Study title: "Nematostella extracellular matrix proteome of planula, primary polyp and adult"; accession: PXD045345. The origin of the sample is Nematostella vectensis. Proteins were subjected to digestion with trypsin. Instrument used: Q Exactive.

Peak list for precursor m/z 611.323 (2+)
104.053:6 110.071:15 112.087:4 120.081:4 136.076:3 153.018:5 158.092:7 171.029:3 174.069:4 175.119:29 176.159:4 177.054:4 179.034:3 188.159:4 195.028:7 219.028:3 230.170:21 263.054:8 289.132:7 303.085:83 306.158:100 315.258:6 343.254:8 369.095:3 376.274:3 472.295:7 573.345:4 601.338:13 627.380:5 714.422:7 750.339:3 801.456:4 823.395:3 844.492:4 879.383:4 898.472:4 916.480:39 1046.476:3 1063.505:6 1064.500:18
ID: [TMT6plex]-LEELSDMR
Probability: 99%
Explained intensity: 58% | Bond coverage: 7 of 7 | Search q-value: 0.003
Explained peaks: 175.119 [y1] | 306.158 [y2] | 750.339 [y6] | 879.383 [y7] | 343.254 [b1] | 472.295 [b2] | 601.338 [b3] | 714.422 [b4] | 801.456 [b5] | 916.480 [b6] | 158.092 [y1-NH3] | 289.132 [y2-NH3] | 898.472 [b6-H2O] | 315.258 [a1] | 573.345 [a3] | 104.053 [imm M] | 112.087 [imm R-NH3] | 230.170 [cleaved tag]